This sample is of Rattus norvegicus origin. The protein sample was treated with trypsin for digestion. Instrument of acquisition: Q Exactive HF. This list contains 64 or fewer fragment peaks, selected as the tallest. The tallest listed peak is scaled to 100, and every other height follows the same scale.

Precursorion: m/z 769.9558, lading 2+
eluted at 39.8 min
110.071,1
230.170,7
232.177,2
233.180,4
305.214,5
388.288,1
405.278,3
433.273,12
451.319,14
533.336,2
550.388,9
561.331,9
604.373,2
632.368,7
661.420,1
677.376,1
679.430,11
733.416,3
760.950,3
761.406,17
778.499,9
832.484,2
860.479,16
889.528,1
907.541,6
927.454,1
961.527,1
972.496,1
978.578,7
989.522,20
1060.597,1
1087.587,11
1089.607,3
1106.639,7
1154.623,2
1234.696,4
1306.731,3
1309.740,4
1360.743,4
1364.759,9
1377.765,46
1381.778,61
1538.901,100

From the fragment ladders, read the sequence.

The uncharged mass of the precursor at m/z 769.9558 (2+) is 1537.897 Da.

Stepping through the y ions from the C-terminus, beginning from water plus a proton (19.018):
y1 451.319: +432.301 = K(+304.21)
y2 550.388: +99.069 = V
y3 679.430: +129.042 = E
y4 778.499: +99.069 = V
y5 907.541: +129.042 = E
y6 978.578: +71.037 = A
y7 1106.639: +128.061 = Q
End of the y ladder to MH+: 432.27 = Q with the terminal +304.21

From a start of one proton (1.007), the b ions read from the N-terminal end:
b1 433.273: +432.266 = Q with the terminal +304.21
b2 561.331: +128.058 = Q
b3 632.368: +71.037 = A
b4 761.406: +129.038 = E
b5 860.479: +99.073 = V
b6 989.522: +129.043 = E
Interval from the last b ion to the full peptide (MH+ less H2O): 531.37 = a gap that could be K(+304.21) + V

Peptide matched to the spectrum: [TMTpro]-QQAEVEVK[TMTpro], computed mass 1537.896 Da.

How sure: 99%
Assignments: 451.319 -> y1; 550.388 -> y2; 679.430 -> y3; 778.499 -> y4; 907.541 -> y5; 978.578 -> y6; 1106.639 -> y7; 433.273 -> b1; 561.331 -> b2; 632.368 -> b3; 761.406 -> b4; 860.479 -> b5; 989.522 -> b6; 661.420 -> y3-18; 889.528 -> y5-18; 1089.607 -> y7-17; 972.496 -> b6-17; 405.278 -> a1; 533.336 -> a2; 604.373 -> a3; 733.416 -> a4; 832.484 -> a5; 961.527 -> a6; 760.950 -> precursor-18^2; 1538.901 -> precursor; 305.214 -> cleaved tag